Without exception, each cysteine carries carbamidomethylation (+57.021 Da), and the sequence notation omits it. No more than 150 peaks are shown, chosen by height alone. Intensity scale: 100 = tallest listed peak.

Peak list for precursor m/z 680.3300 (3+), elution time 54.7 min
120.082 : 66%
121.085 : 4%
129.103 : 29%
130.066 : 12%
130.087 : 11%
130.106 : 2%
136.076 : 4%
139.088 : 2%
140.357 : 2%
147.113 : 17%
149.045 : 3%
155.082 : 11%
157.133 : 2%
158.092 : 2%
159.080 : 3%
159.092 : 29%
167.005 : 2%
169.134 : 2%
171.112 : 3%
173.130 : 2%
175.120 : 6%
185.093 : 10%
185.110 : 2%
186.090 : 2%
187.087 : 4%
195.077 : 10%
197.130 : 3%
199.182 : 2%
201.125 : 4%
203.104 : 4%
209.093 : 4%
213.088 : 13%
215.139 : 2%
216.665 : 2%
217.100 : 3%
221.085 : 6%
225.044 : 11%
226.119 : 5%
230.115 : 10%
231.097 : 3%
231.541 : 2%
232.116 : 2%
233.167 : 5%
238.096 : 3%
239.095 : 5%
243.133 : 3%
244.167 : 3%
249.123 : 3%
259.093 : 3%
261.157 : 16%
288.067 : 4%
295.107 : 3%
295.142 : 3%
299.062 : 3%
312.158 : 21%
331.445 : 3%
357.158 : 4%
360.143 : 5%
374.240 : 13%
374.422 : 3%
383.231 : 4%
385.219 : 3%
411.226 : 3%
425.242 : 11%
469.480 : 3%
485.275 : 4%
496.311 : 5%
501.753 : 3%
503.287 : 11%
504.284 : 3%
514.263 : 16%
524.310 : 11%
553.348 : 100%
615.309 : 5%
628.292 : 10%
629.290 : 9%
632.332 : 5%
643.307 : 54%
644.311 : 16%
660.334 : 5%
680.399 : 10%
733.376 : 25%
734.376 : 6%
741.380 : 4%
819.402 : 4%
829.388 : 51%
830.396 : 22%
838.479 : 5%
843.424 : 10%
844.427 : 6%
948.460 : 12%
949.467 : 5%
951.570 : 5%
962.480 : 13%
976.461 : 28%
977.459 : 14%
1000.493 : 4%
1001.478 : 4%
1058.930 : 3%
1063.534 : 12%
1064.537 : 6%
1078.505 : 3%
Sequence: REVEQ(deam)WFTTQTEELNK
Estimated confidence: 99%
Intensity explained: 59%
From protein: Keratin, type I cuticular Ha1 (KRT31, Q15323)
Position in protein: 241-256
What each peak is:
- 120.082: immonium F
- 643.307: b5
- 829.388: b6
- 159.092: immonium W
- 129.103: y1-18
- 976.461: b7
- 733.376: y6
- 830.396: b6 iso1
- 147.113: y1
- 644.311: b5 iso1
- 261.157: y2
- 514.263: b4
- 977.459: b7 iso1
- 213.088: int(TE-18)
- 374.240: y3
- 962.480: y8
- 1063.534: y9
- 948.460: a7
- 503.287: y4
- 130.087: y1-17
- 230.115: int(TQ)
- 843.424: y7-18
- 185.093: int(TT-18)
- 734.376: y6 iso1
- 844.427: y7-18 iso1
- 1064.537: y9 iso1
- 949.467: a7 iso1
- 632.332: y5
- 615.309: y5-17
- 360.143: int(TEE)
- 121.085: immonium F iso1
- 485.275: y4-18
- 203.104: int(TT)
- 259.093: int(EQ(deam))
- 231.097: int(TE)
- 249.123: b4-17^2
- 385.219: b3
- 243.133: int(EL)
- 130.106: y1-18 iso1
- 215.139: int(EL-28)

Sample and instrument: The sample was obtained from Homo sapiens. Protein cleavage by trypsin. Fragmentation type: HCD.